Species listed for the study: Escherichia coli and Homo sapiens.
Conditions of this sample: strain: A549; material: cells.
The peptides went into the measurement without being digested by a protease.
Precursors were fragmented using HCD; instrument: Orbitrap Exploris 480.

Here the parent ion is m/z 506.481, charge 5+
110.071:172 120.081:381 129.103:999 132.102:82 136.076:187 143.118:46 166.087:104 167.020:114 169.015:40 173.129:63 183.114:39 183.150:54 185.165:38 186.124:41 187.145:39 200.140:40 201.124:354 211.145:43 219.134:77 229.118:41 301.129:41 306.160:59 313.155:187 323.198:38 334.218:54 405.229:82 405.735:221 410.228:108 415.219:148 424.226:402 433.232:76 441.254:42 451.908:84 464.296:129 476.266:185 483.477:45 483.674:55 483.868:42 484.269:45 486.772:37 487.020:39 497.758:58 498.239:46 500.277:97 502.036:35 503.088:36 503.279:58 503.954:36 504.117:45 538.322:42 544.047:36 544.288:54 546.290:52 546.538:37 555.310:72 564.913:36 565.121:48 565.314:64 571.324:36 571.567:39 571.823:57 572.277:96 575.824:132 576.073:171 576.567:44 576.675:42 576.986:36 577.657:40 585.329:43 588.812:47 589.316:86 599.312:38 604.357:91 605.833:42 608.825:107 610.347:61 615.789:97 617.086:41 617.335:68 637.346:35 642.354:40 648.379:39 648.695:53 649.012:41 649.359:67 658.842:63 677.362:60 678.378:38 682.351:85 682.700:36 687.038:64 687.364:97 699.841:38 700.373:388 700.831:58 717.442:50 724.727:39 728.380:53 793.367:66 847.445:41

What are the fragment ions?
201.124 -> a2+, 476.266 -> y4+, 464.296 -> y8++, 604.357 -> y5+, 405.229 -> y3+, 687.038 -> y18+++, 306.160 -> y2+, 483.674 -> y21^5 isotope, 648.695 -> y17+++, 717.442 -> y6+, 483.477 -> y21^5, 585.329 -> b5+, 576.675 -> y15+++, 538.322 -> y14+++, 229.118 -> b2+, 642.354 -> b17+++, 724.727 -> y19+++, 699.841 -> b12-H2O++

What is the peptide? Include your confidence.
- DIKLDSEDKDKEGKPLLKAVMR - secure, 99%